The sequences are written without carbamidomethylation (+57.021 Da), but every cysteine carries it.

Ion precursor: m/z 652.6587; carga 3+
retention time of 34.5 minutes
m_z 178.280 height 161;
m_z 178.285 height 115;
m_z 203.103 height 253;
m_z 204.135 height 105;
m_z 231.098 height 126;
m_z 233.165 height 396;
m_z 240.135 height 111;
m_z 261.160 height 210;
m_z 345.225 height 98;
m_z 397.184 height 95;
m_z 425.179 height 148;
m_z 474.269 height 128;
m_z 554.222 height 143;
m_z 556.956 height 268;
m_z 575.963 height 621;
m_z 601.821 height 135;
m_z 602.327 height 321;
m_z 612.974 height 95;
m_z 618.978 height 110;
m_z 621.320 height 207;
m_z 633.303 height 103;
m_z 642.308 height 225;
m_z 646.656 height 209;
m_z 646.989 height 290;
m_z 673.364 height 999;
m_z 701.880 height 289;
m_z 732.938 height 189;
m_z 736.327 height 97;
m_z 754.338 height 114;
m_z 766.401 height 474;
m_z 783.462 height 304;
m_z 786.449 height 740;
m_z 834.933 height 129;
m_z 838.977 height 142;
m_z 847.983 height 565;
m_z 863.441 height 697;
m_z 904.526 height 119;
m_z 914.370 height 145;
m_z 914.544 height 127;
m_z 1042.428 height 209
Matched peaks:
- 345.23: y3
- 474.27: y4
- 602.33: y5
- 673.36: y6
- 786.45: y7
- 914.54: y8
- 601.82: y10^2+
- 701.88: y12^2+
- 766.40: y13^2+
- 834.93: y14^2+
- 556.96: y14^3+
- 863.44: y15^2+
- 575.96: y15^3+
- 618.98: y16^3+
- 231.10: b2
- 425.18: b4
- 554.22: b5
- 754.34: b7
- 914.37: b8
- 1042.43: b9
- 642.31: b11^2+
- 736.33: b7-18
- 633.30: b11-18^2+
- 203.10: a2
- 397.18: a4
- 646.66: precursor-18^3+
- 646.99: precursor-17^3+
Best candidate: TEGHESLCQKLAQEIGR
P(correct): 99%
PTMs: only the fixed ones | Elemental formula: C80H134N26O29S | Monoisotopic mass: 1954.9531 Da | Explained intensity: 73% | Bonds covered: 13 of 16 | Measured neutral mass: 1954.954 Da

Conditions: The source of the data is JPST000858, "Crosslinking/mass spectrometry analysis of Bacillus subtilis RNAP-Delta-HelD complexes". The sample: organism: Bacillus subtilis; material: purified RNA polymerase complex; genotype: RNAP from helD and rpoE (delta) deletion strain; treatment: HelD added; extract: SEC-enriched crosslinked peptides; fraction: SEC fraction 9. The peptides come from proteins digested with trypsin. Mass spectrometer: Orbitrap Fusion Lumos.